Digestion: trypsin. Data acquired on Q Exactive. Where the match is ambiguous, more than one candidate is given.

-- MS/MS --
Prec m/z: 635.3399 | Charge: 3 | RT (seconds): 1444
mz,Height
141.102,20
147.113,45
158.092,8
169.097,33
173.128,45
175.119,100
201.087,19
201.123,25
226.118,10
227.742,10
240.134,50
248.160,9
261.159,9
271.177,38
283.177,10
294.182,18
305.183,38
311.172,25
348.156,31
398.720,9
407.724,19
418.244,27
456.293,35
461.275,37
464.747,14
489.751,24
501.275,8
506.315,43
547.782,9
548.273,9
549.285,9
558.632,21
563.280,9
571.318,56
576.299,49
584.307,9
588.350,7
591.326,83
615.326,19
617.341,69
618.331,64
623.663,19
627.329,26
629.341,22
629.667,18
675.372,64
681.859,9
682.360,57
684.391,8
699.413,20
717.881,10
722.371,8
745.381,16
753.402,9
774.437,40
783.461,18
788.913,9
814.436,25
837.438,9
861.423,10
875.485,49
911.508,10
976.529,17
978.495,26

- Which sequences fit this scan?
  - RVTVDKDNTTVVDGVGTK (almost certain)

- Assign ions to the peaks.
    147.113 y1
  248.160 y2
  305.183 y3
  398.720 b7-H2O++
  407.724 b7++
  456.293 b4
  461.275 y5
  464.747 b8++
  571.318 b5
  576.299 y6
  615.326 b11++
  629.341 prec-H2O+++
  629.667 prec-NH3+++
  675.372 y7
  699.413 b6
  722.371 b13++
  774.437 y8
  814.436 b7
  875.485 y9
  976.529 y10